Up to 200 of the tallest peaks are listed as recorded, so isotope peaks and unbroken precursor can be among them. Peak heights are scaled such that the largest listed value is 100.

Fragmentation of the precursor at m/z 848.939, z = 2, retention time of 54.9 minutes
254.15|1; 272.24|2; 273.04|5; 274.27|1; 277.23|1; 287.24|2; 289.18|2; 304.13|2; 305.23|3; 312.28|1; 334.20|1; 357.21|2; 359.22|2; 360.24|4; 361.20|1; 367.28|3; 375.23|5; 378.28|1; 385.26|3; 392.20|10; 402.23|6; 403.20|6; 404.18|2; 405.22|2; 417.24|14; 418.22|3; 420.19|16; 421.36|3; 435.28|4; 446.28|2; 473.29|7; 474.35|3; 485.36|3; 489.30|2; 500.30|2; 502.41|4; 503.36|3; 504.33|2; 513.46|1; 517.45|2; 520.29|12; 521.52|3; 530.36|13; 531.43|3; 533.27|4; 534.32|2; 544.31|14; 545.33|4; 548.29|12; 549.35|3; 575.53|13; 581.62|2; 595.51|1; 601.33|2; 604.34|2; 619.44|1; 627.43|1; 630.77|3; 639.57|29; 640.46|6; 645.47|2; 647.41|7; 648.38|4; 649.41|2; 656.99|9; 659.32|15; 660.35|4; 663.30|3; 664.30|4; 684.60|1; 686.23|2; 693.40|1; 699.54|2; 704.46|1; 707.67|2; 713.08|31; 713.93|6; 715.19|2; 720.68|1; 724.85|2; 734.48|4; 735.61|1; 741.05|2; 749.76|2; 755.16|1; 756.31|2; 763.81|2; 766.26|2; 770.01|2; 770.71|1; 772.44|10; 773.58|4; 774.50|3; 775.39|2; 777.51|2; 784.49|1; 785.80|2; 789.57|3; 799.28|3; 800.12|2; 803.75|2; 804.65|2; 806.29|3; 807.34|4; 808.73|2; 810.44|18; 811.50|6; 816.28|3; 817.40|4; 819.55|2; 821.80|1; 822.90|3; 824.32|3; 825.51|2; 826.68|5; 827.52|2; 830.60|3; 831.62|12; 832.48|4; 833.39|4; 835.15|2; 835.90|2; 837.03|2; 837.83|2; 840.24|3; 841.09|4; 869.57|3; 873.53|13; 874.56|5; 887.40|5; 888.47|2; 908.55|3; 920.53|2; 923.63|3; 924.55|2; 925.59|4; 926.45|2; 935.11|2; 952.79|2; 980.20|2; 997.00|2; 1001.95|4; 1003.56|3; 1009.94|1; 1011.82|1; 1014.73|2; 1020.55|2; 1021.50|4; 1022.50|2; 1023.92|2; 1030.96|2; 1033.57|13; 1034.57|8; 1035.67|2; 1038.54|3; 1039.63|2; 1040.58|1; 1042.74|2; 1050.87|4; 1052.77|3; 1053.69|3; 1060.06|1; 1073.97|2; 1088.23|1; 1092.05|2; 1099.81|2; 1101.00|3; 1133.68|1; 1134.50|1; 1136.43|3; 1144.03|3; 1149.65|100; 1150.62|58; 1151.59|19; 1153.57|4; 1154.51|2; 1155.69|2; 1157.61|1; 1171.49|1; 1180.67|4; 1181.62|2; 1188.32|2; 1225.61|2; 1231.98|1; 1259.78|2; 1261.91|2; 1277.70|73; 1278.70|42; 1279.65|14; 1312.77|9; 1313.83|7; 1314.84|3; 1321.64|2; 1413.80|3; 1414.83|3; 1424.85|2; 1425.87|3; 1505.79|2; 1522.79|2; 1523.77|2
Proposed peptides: {"LGITYPEIYNMQVR": 0.99}
Modified residues: none | Share of listed intensity explained: 41% | Backbone bonds with an ion: 8 of 13 | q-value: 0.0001 | Taxon: Trypanosoma brucei | Measured neutral mass: 1695.863 Da | Residues the ladder does not order: L1-I3, P6-E7, Q12-R14
Explained peaks: y9 at 1149.65, b11-H2O at 1277.70, y9 iso1 at 1150.62, b11-H2O iso1 at 1278.70, y6 at 810.44, y9 2+ at 575.53, b5-H2O at 530.36, a5 at 520.29, b5 at 548.29, y10 at 1312.77, y10 2+ at 656.99, y5 at 647.41, y10 iso1 at 1313.83, y6 iso1 at 811.50, y3 at 402.23, b8 at 887.40, y4 at 533.27, y11 at 1413.80, b8-H2O at 869.57, b5 iso1 at 549.35, b4-H2O at 367.28, b5-H2O iso1 at 531.43, y11 iso1 at 1414.83, y7 at 923.63, b8 iso1 at 888.47, y4 iso1 at 534.32

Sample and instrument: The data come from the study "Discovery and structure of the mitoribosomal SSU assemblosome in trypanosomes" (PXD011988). The sample was prepared from Trypanosoma brucei brucei TREU927. Affinity-purified small subunit assembly intermediate of the Trypanosoma brucei mitochondrial ribosome was analysed by LC-MS/MS to inventory mitoribosomal proteins and maturation factors. The inventory supported a cryo-EM structure. No comparison groups are designed. Recorded for this sample: strain: TREU927; material: affinity-purified mitoribosomal small subunit assembly intermediate. Enzyme: trypsin. Measured on LTQ Orbitrap Elite. Expect fragment mass errors of up to 0.5 m/z.